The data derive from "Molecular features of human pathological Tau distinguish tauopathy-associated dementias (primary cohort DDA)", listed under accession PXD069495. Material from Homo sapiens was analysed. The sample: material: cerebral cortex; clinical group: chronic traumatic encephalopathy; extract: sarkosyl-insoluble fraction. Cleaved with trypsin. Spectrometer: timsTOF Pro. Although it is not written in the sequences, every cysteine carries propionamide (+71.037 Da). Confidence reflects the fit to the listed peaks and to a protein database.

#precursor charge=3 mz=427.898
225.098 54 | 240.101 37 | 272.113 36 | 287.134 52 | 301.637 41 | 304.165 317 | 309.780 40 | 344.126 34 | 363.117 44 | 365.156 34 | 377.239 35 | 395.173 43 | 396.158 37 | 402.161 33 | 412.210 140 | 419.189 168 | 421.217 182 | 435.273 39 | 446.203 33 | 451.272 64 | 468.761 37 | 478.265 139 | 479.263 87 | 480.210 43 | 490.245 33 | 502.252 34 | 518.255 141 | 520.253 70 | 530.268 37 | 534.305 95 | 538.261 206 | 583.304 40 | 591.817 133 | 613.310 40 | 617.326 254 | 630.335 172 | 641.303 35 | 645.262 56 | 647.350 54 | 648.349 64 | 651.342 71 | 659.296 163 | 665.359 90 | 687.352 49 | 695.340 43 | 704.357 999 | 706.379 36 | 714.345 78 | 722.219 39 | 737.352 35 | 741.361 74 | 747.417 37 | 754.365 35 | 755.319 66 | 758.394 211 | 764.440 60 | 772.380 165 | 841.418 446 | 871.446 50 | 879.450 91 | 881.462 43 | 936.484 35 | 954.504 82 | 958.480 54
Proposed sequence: VDIIHSVVDER
Match confidence: 99%
Lower-ranked matches: none in contention
Modified residues: none; Elemental formula: C55H92N16O19; Share of listed intensity explained: 55%; Bond coverage: 9 of 10; Species: Homo sapiens; Neutral mass: 1280.672 Da; Peptide ends: one end was not made by the enzyme
Ions assigned: 704.357 is y6; 841.418 is y7; 304.165 is y2; 617.326 is y5; 421.217 is y7++; 419.189 is y3; 518.255 is y4; 412.210 is y7-H2O++; 591.817 is y10++; 534.305 is y9++; 665.359 is b6; 479.263 is DIIH internal; 954.504 is y8; 764.440 is b7; 647.350 is b6-H2O; 225.098 is HS internal; 287.134 is y2-NH3; 583.304 is y10-NH3++; 936.484 is y8-H2O; 402.161 is y3-NH3